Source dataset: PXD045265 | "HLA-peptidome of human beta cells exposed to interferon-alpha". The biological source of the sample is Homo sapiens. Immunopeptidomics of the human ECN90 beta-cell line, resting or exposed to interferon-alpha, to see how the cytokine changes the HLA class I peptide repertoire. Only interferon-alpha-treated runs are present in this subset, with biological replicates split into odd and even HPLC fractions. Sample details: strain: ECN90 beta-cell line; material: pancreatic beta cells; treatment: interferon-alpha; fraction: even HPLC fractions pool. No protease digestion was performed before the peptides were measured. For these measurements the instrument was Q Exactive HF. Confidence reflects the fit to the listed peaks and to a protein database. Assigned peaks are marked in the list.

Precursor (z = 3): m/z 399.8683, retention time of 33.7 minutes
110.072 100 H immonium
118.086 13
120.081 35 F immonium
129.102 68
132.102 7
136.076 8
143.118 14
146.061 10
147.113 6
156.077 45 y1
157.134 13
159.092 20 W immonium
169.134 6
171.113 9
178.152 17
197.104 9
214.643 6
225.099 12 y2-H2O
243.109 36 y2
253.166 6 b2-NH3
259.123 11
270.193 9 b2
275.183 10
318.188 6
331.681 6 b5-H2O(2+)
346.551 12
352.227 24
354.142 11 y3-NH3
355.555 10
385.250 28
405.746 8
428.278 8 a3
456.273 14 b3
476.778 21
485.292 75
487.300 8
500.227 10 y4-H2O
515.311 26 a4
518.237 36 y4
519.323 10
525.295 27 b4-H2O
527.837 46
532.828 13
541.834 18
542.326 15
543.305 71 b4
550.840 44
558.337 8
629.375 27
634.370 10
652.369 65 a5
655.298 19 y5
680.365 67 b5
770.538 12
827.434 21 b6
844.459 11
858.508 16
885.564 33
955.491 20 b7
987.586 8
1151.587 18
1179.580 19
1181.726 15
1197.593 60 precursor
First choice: RLWSHFQSH (confidence 99%)
Molecular formula: C55H76N18O13
Error: -0.7 ppm
Share of listed intensity explained: 50%
Cleavages seen: 7 of 8
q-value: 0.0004
From protein: Zinc finger and BTB domain-containing protein 21 (ZBTB21, Q9ULJ3)
Location: 951-959
Protein's organism: Homo sapiens
Measured neutral mass: 1196.583 Da